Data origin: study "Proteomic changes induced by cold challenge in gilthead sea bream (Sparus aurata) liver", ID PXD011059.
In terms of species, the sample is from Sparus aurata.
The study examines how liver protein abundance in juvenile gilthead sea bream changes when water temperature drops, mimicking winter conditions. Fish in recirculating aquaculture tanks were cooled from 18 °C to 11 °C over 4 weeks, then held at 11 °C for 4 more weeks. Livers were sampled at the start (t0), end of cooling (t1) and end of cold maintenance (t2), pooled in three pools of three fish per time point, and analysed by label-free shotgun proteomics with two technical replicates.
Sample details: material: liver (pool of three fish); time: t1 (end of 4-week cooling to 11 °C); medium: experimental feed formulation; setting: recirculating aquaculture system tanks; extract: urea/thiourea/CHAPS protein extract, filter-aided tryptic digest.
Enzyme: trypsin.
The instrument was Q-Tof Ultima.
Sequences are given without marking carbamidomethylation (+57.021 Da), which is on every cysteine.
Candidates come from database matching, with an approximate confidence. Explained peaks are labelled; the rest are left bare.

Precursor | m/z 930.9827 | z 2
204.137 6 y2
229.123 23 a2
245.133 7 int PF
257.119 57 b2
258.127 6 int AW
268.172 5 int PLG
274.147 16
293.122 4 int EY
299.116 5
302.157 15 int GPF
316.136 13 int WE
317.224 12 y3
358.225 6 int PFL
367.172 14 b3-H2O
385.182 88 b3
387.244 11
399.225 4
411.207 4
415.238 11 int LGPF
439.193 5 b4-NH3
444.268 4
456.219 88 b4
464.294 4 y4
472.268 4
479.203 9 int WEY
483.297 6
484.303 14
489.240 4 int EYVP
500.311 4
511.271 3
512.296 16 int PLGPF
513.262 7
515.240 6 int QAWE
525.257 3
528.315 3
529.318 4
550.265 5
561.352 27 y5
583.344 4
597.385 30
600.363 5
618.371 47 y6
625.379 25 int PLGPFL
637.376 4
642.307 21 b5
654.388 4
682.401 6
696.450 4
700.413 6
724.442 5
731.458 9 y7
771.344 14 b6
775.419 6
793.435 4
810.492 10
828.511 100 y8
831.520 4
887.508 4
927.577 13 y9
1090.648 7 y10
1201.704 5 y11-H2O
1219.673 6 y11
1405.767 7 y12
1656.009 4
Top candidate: (fo)-DIQAWEYVPLGPFLGK
Confidence: highly likely, 90%
Molecular formula: C90H129N19O24
Mass error: +2.7 ppm
Matched intensity: 78%
Backbone bonds with an ion: 13 of 15